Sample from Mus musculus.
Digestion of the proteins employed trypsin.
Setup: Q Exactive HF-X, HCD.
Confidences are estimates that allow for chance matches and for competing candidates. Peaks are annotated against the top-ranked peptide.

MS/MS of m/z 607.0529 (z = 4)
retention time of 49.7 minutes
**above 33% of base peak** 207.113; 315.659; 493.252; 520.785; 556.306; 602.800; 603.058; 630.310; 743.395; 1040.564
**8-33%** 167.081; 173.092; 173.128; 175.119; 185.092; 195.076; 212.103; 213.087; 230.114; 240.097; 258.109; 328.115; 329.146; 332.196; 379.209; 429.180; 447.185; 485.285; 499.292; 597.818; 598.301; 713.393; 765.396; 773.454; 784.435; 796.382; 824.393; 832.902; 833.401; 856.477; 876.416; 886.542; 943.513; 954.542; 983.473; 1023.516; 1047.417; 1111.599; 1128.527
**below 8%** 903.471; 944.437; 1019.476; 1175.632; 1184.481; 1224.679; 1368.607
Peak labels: 175.119 -> y1 | 379.209 -> y3 | 493.252 -> y4 | 630.310 -> y5 | 315.659 -> y5^2+ | 743.395 -> y6 | 856.477 -> y7 | 943.513 -> y8 | 1040.564 -> y9 | 520.785 -> y9^2+ | 1111.599 -> y10 | 556.306 -> y10^2+ | 1224.679 -> y11 | 258.109 -> b2 | 240.097 -> b2-H2O | 328.115 -> b3-NH3 | 1184.481 -> b10-NH3 | 1368.607 -> b12-NH3 | 832.902 -> b15-H2O^2+ | 230.114 -> a2 | 602.800 -> parent-NH3^4+ | 167.081 -> int PS-H2O | 185.092 -> int PS | 833.401 -> b15-H2O^2+ 13C
Sequence: QESFEAEKDHIAPSLLHNGFR
Match confidence: very strong, 99%
Modified residues: none; Calculated mass: 2424.1822 Da; Precursor error: +0.1 ppm; Share of listed intensity explained: 59%; Precursor neutral mass: 2424.182 Da; Stretches of unproven order: Q1-E2, S3-H10, G19-F20